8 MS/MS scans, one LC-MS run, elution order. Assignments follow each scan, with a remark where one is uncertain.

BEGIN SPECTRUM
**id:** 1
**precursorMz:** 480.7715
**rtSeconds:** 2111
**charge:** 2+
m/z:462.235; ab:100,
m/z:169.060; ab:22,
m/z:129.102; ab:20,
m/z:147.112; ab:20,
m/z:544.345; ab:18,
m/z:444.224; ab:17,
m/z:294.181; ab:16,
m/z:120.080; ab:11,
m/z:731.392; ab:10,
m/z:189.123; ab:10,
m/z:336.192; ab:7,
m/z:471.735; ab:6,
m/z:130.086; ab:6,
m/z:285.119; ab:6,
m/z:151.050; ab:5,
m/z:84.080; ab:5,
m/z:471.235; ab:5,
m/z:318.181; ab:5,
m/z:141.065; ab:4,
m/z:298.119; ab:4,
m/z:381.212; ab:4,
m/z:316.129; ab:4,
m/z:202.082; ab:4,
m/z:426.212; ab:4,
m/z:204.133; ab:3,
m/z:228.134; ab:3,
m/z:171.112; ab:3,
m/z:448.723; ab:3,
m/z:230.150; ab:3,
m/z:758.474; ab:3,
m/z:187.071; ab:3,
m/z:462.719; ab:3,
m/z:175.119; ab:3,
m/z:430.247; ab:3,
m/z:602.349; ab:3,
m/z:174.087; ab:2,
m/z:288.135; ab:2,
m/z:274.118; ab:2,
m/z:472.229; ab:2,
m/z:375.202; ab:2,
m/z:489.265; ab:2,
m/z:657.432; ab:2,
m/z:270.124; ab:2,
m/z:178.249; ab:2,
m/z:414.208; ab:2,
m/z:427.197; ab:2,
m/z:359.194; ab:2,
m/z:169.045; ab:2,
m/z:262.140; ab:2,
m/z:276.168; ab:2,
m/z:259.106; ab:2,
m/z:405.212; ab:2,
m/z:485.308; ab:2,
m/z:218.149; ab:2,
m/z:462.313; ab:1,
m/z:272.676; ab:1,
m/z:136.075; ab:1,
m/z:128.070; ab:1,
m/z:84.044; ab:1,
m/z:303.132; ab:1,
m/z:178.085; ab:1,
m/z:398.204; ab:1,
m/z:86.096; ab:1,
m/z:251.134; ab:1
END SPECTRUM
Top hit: TKEIVQDK 90%
Order taken from the database: V5-Q6
Peak assignments:
- y1, 147.112
- y2, 262.140
- y4, 489.265
- y5, 602.349
- y6, 731.392
- y7^2+, 430.247
- b2, 230.150
- b3, 359.194
- y1-H2O, 129.102
- y1-NH3, 130.086
- Imm-E-H2O, 84.044
- Imm-K-NH3, 84.080
- Imm-L/I, 86.096

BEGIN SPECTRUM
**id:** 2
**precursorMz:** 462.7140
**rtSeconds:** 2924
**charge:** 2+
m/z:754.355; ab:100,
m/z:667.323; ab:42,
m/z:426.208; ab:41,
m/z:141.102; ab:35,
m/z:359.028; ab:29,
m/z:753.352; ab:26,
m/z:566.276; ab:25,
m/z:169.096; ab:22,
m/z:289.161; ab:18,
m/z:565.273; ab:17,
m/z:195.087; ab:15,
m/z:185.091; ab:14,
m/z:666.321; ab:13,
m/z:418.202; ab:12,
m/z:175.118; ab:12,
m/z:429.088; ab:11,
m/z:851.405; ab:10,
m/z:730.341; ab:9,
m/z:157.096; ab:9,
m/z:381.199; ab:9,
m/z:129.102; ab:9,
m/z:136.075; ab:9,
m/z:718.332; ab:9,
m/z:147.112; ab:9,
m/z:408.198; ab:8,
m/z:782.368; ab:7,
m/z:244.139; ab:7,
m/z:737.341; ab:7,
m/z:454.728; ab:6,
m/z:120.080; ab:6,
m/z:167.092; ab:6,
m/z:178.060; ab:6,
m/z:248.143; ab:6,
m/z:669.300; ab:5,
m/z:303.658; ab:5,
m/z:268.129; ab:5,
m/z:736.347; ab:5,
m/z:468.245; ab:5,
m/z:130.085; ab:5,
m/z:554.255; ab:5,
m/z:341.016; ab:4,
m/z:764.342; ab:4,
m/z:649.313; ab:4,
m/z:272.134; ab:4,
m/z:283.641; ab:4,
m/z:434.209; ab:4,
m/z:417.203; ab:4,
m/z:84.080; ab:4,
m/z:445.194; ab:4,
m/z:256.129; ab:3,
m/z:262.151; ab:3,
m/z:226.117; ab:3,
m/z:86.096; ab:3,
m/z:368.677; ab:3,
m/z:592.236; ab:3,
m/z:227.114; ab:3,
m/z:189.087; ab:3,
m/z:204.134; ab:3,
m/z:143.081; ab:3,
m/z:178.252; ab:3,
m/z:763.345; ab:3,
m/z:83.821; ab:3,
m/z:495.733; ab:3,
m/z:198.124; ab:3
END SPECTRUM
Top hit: GHFDTGYK 90%
Order taken from the database: F3-D4, T5-Y7
Peak assignments:
- y1, 147.112
- y4, 468.245
- y6, 730.341
- y7^2+, 434.209
- b2, 195.087
- y1-H2O, 129.102
- y1-NH3, 130.085
- y4-NH3^2+, 226.117
- a2, 167.092
- Imm-K-NH3, 84.080
- Imm-F, 120.080
- Imm-Y, 136.075

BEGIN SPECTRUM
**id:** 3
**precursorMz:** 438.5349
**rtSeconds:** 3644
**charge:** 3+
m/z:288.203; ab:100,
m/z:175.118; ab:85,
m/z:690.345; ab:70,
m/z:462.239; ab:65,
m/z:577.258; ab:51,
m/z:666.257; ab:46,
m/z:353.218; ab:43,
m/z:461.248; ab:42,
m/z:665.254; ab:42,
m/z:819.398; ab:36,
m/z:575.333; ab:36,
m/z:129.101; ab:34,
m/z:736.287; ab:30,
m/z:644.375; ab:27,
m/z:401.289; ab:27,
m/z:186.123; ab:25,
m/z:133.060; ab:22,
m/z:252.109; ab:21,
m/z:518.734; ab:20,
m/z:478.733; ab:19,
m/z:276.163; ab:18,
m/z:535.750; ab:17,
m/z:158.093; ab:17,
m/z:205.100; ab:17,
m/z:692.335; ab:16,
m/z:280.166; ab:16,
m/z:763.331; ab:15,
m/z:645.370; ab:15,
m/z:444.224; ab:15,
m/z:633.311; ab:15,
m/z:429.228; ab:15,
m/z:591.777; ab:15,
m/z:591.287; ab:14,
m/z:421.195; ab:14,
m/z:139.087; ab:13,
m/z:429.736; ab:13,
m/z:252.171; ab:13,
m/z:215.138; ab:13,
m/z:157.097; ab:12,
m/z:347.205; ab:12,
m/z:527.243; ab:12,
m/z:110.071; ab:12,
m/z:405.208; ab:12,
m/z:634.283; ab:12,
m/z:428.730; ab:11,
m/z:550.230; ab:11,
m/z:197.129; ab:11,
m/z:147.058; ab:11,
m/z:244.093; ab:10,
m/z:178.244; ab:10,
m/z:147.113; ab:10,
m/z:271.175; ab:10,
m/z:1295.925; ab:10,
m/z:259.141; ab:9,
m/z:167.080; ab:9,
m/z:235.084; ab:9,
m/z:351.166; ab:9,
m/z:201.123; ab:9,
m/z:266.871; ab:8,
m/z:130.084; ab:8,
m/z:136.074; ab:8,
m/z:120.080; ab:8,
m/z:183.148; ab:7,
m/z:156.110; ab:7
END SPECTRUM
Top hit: DQNHEDC[+71.0371]LLR 90%
Peak assignments:
- y1, 175.118
- y2, 288.203
- y3, 401.289
- y4, 575.333
- y6, 819.398
- y7^2+, 478.733
- y8^2+, 535.750
- b2, 244.093
- y1-NH3, 158.093
- y2-NH3, 271.175
- y8-NH3^2+, 527.243
- Imm-H, 110.071

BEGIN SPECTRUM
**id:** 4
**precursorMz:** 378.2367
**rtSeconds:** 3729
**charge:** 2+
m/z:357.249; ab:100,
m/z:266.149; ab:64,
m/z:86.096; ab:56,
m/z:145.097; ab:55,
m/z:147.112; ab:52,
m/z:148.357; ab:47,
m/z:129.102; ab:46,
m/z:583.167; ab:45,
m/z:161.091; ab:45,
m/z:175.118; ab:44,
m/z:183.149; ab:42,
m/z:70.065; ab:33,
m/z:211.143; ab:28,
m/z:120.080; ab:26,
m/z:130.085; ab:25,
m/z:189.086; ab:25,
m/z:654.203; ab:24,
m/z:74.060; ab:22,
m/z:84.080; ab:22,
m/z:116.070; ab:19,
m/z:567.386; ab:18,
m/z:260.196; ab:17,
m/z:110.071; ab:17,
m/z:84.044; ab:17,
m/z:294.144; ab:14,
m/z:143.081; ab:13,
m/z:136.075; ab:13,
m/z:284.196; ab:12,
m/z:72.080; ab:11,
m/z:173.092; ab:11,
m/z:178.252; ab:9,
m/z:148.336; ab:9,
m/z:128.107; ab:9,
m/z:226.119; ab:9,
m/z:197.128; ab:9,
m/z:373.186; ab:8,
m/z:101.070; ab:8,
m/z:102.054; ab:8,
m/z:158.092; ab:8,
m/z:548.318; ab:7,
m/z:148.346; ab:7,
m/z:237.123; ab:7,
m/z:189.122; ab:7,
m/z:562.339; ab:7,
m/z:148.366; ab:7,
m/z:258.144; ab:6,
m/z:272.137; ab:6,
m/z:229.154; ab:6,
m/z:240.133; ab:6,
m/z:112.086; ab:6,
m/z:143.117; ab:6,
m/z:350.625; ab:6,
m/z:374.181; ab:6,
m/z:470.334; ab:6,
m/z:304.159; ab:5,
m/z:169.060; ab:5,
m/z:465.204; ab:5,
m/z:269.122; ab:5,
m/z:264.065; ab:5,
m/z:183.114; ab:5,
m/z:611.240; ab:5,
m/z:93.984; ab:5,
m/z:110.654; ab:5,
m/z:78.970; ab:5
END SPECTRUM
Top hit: TSPIPIK 98%
Order taken from the database: T1-S2
Peak assignments:
- y1, 147.112
- y2, 260.196
- y3, 357.249
- y4, 470.334
- y5, 567.386
- y5^2+, 284.196
- b2, 189.086
- y1-H2O, 129.102
- y1-NH3, 130.085
- a1, 74.060
- a2, 161.091
- a3, 258.144
- Imm-P, 70.065
- Imm-K-NH3, 84.080
- Imm-L/I, 86.096

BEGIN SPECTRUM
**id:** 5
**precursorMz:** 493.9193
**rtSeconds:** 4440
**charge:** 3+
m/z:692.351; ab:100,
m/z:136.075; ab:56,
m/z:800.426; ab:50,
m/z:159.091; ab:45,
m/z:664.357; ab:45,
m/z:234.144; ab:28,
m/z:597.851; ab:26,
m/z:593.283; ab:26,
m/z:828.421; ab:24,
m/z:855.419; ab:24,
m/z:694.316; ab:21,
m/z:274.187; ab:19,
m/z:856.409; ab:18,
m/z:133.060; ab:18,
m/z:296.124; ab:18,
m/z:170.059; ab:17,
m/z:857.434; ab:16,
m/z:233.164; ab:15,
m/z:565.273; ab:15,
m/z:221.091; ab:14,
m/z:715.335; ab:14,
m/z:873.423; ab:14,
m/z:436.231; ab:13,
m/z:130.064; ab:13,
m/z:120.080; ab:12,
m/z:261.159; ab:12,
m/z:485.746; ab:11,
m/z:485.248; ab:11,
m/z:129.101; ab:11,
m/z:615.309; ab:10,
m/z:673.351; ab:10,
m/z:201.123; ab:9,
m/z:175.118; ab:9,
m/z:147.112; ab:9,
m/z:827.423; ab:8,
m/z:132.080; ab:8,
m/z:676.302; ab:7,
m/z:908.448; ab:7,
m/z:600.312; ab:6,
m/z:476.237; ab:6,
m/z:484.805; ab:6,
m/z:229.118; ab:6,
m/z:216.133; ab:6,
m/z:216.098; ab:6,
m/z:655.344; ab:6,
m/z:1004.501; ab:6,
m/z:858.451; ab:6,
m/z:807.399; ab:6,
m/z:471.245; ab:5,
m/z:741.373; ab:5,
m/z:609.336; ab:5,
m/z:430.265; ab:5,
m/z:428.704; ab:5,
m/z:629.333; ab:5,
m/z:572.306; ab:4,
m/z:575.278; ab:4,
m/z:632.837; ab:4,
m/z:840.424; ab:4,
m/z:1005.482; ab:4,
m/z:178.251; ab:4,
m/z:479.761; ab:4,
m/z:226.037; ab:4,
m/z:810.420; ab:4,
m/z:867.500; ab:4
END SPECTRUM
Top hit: SQDKLTLEEFNR 90%
Order taken from the database: S1-Q2, D3-L5, F10-N11
Peak assignments:
- y1, 175.118
- y3, 436.231
- y4, 565.273
- y5, 694.316
- y6, 807.399
- y7, 908.448
- y10^2+, 632.837
- b2, 216.098
- b5, 572.306
- b6, 673.351
- y5-H2O, 676.302
- y8-NH3, 1004.501
- b6-H2O, 655.344
- Imm-F, 120.080

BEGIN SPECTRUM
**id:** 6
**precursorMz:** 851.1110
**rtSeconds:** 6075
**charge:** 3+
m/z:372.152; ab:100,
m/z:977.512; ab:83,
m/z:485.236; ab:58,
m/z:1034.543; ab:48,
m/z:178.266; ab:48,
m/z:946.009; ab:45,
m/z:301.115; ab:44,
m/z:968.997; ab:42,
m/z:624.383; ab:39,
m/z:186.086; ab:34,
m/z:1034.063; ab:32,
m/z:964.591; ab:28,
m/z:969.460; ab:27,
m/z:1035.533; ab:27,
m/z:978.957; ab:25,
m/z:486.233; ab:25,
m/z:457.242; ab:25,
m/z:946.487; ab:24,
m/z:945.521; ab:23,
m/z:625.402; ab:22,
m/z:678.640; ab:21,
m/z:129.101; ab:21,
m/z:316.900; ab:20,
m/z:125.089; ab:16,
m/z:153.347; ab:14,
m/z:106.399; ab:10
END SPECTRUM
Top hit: NADAIIPSM(ox)SDNATAVNLIINHIK 90%
Order taken from the database: N1-A2, P7-V16, N17-I19, I20-K24
Peak assignments:
- y5, 624.383
- y8, 964.591
- y18^2+, 977.512
- y19^2+, 1034.063
- b2, 186.086
- b3, 301.115
- b4, 372.152
- b5, 485.236
- y1-H2O, 129.101
- y18-NH3^2+, 968.997
- a5, 457.242

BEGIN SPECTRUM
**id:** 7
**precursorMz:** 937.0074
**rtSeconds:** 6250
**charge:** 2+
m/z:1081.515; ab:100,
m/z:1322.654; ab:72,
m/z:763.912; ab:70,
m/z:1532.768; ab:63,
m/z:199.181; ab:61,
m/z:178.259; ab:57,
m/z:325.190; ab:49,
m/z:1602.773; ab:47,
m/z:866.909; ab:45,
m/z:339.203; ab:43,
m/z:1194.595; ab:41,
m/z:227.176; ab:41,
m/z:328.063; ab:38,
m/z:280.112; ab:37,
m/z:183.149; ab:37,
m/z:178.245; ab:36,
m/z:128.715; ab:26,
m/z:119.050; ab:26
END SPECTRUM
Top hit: ILNPIQINFLEDTTNK 90%
Order taken from the database: P4-I5, N8-K16
Peak assignments:
- y9, 1081.515
- y10, 1194.595
- y11, 1322.654
- y13, 1532.768
- b2, 227.176
- a2, 199.181
- PIQ internal, 339.203

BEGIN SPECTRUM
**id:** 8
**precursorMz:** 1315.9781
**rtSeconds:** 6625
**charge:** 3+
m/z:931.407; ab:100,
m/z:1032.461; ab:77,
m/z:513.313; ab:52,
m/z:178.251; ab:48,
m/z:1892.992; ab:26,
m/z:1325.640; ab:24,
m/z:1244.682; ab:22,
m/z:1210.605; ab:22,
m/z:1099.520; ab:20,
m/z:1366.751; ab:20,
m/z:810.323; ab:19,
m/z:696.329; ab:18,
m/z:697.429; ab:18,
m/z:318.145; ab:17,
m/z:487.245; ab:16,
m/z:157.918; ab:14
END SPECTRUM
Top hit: DQALSNAHFLLDVLNGIAPGYVDYDLVTPGNTEEER 60%
Peak assignments:
- y8, 931.407
- y9, 1032.461
- b11, 1210.605
- b12, 1325.640
- b18, 1892.992
- PGY internal, 318.145

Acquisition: Peptides were generated by digestion with trypsin. Peptides were fragmented with HCD.